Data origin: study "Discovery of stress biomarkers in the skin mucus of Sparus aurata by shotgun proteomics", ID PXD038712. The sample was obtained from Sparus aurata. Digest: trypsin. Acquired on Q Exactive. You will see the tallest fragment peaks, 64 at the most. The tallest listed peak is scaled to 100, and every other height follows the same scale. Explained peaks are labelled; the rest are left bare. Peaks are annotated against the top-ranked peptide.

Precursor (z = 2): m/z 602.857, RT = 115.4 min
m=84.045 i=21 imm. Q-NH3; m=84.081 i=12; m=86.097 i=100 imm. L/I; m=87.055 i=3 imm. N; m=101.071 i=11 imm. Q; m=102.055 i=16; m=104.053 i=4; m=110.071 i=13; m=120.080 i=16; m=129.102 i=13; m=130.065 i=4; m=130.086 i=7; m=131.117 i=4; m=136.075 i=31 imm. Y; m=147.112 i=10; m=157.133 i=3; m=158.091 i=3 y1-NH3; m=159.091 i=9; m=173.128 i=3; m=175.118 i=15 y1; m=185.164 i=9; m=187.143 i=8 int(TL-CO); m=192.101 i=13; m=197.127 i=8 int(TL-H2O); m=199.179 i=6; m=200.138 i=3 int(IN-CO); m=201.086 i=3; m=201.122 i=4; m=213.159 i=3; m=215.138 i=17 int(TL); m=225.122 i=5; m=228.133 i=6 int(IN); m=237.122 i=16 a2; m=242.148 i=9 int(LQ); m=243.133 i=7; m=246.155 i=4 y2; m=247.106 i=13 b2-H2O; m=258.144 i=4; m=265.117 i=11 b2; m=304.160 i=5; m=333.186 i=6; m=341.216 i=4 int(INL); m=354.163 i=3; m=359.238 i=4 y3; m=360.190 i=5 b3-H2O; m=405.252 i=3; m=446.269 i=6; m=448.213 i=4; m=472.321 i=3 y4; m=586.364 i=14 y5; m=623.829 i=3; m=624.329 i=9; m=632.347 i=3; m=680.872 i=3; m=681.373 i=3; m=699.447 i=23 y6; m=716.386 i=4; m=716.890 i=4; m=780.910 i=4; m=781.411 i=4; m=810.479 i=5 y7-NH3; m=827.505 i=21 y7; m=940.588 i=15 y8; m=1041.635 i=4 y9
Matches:
#1 YTLQINLLAR, likely
#2 YTLQINILAR, long shot
These differ only by I and L, which have the same mass.